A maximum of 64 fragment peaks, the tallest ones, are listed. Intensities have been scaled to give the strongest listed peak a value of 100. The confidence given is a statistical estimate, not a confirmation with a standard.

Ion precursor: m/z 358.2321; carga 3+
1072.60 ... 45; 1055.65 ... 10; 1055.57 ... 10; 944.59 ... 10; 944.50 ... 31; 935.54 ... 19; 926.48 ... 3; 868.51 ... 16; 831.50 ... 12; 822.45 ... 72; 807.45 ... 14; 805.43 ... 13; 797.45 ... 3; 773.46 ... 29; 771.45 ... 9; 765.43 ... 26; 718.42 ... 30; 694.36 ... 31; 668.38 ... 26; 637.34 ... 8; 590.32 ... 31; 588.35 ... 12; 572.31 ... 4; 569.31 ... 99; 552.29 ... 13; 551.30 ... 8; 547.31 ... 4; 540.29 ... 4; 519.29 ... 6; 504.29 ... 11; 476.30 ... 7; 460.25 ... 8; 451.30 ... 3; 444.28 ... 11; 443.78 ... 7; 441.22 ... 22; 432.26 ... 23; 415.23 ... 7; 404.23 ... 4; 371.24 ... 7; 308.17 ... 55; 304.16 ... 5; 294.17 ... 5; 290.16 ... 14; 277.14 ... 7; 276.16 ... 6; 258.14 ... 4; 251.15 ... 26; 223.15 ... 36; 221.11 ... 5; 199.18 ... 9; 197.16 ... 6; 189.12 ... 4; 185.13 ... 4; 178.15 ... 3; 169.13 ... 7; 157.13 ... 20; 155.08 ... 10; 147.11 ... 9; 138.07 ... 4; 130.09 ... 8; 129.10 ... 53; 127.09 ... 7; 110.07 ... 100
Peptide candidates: {"KLLKASREK": "probable"}
Modifications: none | Chemical formula: C47H89N15O13 | Monoisotopic mass: 1071.6764 Da | Protein: Constitutive coactivator of PPAR-gamma-like protein 1 (FAM120A, Q9NZB2) | Observed mass: 1071.674 Da | Order not shown by the fragments: none
Annotated peaks:
1072.60 ... 45 (?); 1055.65 ... 10 (?); 1055.57 ... 10 (?); 944.59 ... 10 (y8); 944.50 ... 31 (?); 935.54 ... 19 (?); 926.48 ... 3 (?); 868.51 ... 16 (?); 831.50 ... 12 (y7); 822.45 ... 72 (?); 807.45 ... 14 (?); 805.43 ... 13 (?); 797.45 ... 3 (?); 773.46 ... 29 (?); 771.45 ... 9 (?); 765.43 ... 26 (?); 718.42 ... 30 (y6); 694.36 ... 31 (?); 668.38 ... 26 (?); 637.34 ... 8 (?); 590.32 ... 31 (y5); 588.35 ... 12 (?); 572.31 ... 4 (y5-H2O); 569.31 ... 99 (?); 552.29 ... 13 (?); 551.30 ... 8 (?); 547.31 ... 4 (?); 540.29 ... 4 (?); 519.29 ... 6 (y4); 504.29 ... 11 (?); 476.30 ... 7 (?); 460.25 ... 8 (?); 451.30 ... 3 (?); 444.28 ... 11 (?); 443.78 ... 7 (?); 441.22 ... 22 (?); 432.26 ... 23 (y3); 415.23 ... 7 (y3-NH3); 404.23 ... 4 (?); 371.24 ... 7 (?); 308.17 ... 55 (?); 304.16 ... 5 (?); 294.17 ... 5 (?); 290.16 ... 14 (?); 277.14 ... 7 (?); 276.16 ... 6 (y2); 258.14 ... 4 (y2-H2O); 251.15 ... 26 (?); 223.15 ... 36 (?); 221.11 ... 5 (?); 199.18 ... 9 (?); 197.16 ... 6 (?); 189.12 ... 4 (?); 185.13 ... 4 (?); 178.15 ... 3 (?); 169.13 ... 7 (b3-H2O^2); 157.13 ... 20 (?); 155.08 ... 10 (?); 147.11 ... 9 (y1); 138.07 ... 4 (?); 130.09 ... 8 (y1-NH3); 129.10 ... 53 (y1-H2O); 127.09 ... 7 (?); 110.07 ... 100 (?)
Probable co-eluting peptide: HLGPVHREK/3 at m/z 358.20, with 251.15 (b2), 308.17 (b3), 504.29 (b5), 569.31 (y4), 668.38 (y5), 765.43 (y6), 797.45 (b7), 822.45 (y7), 935.54 (y8)

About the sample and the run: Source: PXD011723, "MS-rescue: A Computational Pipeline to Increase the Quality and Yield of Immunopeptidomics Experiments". The sample derives from Homo sapiens. The sample: strain: Jurkat; material: cells; health: T-cell acute lymphoblastic leukemia; treatment: lysis with sodium deoxycholate; dose: 0.25% (w/v); extract: HLA class I immunoprecipitation (W6/32); fraction: pooled even fractions. These are peptides measured without any protease digest. Mass spectrometer used: Orbitrap Fusion Lumos.